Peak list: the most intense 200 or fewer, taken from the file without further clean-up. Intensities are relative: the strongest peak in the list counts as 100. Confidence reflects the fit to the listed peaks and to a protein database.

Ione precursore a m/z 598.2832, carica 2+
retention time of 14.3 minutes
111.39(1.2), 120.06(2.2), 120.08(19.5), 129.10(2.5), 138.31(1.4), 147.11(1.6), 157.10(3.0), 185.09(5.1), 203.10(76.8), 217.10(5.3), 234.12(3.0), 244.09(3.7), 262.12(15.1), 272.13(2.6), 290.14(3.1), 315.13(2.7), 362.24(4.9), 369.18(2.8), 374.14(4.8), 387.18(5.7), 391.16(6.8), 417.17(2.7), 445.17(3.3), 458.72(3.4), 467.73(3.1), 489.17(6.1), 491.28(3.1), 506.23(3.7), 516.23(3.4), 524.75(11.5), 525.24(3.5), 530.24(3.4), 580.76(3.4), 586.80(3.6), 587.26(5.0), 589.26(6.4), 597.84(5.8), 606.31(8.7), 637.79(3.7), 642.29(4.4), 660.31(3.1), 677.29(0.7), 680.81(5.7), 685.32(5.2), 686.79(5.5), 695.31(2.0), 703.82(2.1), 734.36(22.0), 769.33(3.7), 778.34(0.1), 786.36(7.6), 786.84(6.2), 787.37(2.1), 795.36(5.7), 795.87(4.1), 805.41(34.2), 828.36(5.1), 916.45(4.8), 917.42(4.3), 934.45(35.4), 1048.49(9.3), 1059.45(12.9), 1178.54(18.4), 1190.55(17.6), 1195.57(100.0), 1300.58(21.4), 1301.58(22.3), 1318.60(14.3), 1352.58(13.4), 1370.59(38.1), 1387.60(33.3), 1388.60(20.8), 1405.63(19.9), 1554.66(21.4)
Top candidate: FNEAQDESKK (confident, 99%)
Molecular formula: C50H78N14O20
Calculated mass: 1194.5517 Da
Mass error: +0.1 ppm
Share of listed intensity explained: 39%
Source protein: ATP synthase subunit alpha, mitochondrial (blw, P35381)
Organism: Drosophila melanogaster
Precursor neutral mass: 1194.552 Da
Fragment assignments:
prec 1195.57
y8 934.45
y7 805.41
y6 734.36
imm(F) 120.08
b2 262.12
y9^2 524.75
y9 1048.49
y5 606.31
b3 391.16
y3 362.24
y8-H2O 916.45
b3-NH3 374.14
y8-NH3 917.42
b9^2 525.24
b9-H2O^2 516.23
y8-H2O^2 458.72
b4-NH3 445.17
y8^2 467.73
y4 491.28
a2 234.12
int NEA 315.13
y1 147.11

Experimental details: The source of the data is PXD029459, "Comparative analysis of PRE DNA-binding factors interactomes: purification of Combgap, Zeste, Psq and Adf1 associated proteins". The sample was taken from Drosophila melanogaster. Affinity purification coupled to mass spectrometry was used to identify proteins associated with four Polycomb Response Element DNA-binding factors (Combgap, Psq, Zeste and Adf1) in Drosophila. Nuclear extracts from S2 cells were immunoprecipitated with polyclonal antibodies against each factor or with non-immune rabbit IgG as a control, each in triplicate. Recorded for this sample: strain: S2 cells; material: nuclear extract; extract: immunoprecipitation eluate. The peptides come from proteins digested with trypsin. The experiment used Orbitrap Fusion Lumos as its mass spectrometer.